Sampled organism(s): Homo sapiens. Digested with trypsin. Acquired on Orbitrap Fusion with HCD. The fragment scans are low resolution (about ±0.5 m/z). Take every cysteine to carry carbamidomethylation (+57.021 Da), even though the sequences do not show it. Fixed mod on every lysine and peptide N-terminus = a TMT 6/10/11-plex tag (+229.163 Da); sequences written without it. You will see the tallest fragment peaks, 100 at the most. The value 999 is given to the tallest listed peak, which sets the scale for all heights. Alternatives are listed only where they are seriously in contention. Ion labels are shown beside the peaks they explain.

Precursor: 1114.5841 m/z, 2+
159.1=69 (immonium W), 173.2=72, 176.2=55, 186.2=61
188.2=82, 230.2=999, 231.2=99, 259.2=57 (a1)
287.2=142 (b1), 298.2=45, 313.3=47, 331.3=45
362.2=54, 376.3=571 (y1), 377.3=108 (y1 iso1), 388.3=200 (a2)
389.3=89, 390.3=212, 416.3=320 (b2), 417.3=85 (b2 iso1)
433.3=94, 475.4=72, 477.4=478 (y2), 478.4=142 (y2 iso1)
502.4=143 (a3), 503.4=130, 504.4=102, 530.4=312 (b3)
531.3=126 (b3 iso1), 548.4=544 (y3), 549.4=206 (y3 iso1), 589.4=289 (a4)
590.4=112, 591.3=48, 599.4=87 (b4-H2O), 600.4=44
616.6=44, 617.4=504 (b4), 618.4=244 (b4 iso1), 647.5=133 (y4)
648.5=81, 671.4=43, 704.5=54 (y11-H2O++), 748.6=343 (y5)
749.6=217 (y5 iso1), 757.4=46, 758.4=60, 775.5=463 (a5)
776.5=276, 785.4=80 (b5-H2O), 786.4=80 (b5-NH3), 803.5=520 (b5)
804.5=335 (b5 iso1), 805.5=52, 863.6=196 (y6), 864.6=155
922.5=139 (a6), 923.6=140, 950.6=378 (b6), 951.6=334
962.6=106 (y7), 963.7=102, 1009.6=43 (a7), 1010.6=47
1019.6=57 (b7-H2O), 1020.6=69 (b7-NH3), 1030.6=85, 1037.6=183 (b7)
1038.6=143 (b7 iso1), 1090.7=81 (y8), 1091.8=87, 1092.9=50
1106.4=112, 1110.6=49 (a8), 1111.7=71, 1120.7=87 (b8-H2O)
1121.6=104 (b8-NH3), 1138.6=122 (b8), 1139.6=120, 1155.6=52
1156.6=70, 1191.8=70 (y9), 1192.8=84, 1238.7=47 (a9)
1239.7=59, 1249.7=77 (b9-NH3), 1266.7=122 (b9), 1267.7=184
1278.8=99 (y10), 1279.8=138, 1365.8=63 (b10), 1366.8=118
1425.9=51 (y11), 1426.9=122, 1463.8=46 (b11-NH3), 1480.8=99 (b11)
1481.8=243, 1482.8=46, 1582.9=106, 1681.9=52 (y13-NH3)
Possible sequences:
1) GENSWFSTQVDTVATK - firm, 99%
Mods: only the fixed ones
Matched intensity: 63%
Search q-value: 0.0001
From protein: Amino acid transporter heavy chain SLC3A2 (SLC3A2, P08195)